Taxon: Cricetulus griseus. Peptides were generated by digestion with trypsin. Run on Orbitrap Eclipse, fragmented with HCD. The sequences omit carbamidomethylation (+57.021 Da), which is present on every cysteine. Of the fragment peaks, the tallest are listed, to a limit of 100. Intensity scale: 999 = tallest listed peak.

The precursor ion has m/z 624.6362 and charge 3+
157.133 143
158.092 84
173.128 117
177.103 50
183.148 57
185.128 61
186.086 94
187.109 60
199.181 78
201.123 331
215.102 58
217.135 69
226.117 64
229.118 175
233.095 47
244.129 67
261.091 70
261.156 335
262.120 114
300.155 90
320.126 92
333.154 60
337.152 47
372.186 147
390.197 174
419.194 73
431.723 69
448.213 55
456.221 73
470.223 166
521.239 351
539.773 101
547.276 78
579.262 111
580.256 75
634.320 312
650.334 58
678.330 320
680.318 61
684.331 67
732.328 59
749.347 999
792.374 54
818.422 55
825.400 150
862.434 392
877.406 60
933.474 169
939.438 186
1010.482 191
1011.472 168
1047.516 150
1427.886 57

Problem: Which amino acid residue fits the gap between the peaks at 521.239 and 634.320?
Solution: The gap amounts to 113.081; the matching residue is leucine or isoleucine (L/I) at residue mass 113.084.

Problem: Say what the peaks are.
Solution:
261.16,y2 +NK
390.20,y3 +E
521.24,y4 +M
634.32,y5 +L
749.35,y6 +D
862.43,y7 +L
431.72,y7^2+
933.47,y8 +A
1047.52,y9 +N
579.26,b5
678.33,b6 +V
825.40,b7 +F
939.44,b8 +N
470.22,b8^2+
1010.48,b9 +A
244.13,y2-NH3
372.19,y3-H2O
732.33,y6-NH3
650.33,a6
157.13,int. AL-CO
158.09,int. NA-CO
185.13,int. AL
186.09,int. NA
187.11,int. DV-CO
201.12,int. LD-CO
215.10,int. DV
229.12,int. LD
233.10,int. ME-CO
261.09,int. ME
262.12,int. FN
300.16,int. ALD
320.13,int. GFD
333.15,int. FNA
419.19,int. GFDV

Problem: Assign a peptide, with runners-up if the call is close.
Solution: MKGFDVFNALDLMENK
ID confidence: 0.99

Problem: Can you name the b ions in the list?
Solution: b5, b6, b7, b8 and b9.

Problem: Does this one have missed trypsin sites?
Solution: Missed after K2; count 1.